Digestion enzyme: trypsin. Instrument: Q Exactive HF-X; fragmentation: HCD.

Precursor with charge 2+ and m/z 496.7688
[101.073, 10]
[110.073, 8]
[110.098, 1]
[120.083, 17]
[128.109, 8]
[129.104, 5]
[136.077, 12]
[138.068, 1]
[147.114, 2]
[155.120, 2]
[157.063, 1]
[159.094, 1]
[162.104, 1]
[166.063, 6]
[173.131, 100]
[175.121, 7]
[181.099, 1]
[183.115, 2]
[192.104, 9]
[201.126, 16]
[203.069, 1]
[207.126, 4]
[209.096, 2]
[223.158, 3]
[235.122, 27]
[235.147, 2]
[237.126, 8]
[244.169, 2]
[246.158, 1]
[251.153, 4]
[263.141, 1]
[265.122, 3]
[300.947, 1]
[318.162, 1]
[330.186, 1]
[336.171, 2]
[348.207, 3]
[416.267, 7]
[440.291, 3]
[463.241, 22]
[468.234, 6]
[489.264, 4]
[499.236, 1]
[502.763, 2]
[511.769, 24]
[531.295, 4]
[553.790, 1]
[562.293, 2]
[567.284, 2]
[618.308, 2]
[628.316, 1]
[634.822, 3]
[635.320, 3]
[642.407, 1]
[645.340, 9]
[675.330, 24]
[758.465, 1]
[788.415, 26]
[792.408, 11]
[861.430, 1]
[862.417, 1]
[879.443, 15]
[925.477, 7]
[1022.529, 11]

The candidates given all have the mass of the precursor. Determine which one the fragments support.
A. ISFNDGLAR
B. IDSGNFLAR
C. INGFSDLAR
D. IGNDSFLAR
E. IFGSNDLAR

Candidate A, ISFNDGLAR. Matched b and y ions by option: 8 for A, 3 for B, 3 for C, 3 for D and 4 for E.

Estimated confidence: secure
Assigned peaks:
mz,ion
173.131,a2
120.083,immonium F
201.126,b2
879.443,y8
792.408,y7
645.340,y6
416.267,y4
175.121,y1
531.295,y5
183.115,b2-H2O
246.158,y2
628.316,y6-NH3
861.430,y8-H2O
330.186,b3-H2O
862.417,y8-NH3
Apparently also in the isolation window: TVYTPHLGEWQR/3 at m/z 496.26, with y3 489.264, b5 562.293, y4 618.308, y5 675.330, y6 788.415, y7 925.477, y8 1022.529